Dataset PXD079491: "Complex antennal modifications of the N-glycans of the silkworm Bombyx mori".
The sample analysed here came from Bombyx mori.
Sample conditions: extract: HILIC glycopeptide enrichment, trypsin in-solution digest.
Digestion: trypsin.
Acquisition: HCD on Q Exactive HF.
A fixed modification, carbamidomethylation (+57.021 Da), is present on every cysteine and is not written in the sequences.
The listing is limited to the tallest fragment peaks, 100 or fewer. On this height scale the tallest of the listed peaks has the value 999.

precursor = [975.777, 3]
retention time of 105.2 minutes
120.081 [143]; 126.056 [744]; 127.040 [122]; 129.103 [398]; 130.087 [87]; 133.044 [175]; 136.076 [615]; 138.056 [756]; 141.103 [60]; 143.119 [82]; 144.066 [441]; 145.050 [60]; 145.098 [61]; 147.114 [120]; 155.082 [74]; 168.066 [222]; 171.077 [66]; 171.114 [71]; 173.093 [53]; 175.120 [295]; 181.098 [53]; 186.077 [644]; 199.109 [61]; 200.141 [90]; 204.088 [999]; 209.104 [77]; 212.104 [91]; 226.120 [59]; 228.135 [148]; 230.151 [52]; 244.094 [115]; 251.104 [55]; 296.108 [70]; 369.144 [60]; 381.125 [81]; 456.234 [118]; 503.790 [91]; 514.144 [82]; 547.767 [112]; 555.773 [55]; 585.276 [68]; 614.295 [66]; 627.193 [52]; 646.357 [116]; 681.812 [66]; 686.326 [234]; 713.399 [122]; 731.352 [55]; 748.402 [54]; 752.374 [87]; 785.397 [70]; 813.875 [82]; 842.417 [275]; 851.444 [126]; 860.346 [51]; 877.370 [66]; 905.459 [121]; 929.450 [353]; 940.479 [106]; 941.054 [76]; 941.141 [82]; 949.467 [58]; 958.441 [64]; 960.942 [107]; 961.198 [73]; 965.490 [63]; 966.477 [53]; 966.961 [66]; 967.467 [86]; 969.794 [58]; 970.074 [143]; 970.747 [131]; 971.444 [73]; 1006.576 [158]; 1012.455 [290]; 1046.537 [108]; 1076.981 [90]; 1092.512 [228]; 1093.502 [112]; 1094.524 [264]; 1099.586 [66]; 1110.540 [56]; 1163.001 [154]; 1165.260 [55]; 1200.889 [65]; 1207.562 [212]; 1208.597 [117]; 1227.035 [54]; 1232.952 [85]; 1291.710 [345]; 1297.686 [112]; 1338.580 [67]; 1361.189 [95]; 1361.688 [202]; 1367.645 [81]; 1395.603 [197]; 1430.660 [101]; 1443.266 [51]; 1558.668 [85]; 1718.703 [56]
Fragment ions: 175.120 is y1 +R; 456.234 is y4 +SGH; 585.276 is y5 +E; 686.326 is y6 +T; 785.397 is y7 +V; 842.417 is y8 +G; 929.450 is y9 +S; 1092.512 is y10 +Y; 1338.580 is y12 +MD; 1395.603 is y13 +G; 1558.668 is y14 +Y; 1718.703 is y15 +C; 173.093 is b2 +AT; 752.374 is b8; 851.444 is b9 +V; 965.490 is b10 +N; 1094.524 is b11 +E; 547.767 is b11++; 1367.645 is b13 +IC; 155.082 is b2-H2O; 212.104 is b3-H2O; 1227.035 is b23-NH3++; 145.098 is a2; 228.135 is internal GAV; 381.125 is internal CYG; 133.044 is immonium C(cam); 136.076 is immonium Y
Ranking:
1. ATGAVSHQVNEICYGMDYSGVTESGHR	99%
Mods: only the fixed ones | Chemical formula: C121H185N37O44S2 | Calculated mass: 2924.2818 Da | Observed mass: 2924.309 Da | Order not fixed by the main ion series: A1-T2, G3-Q8, M16-D17, S24-H26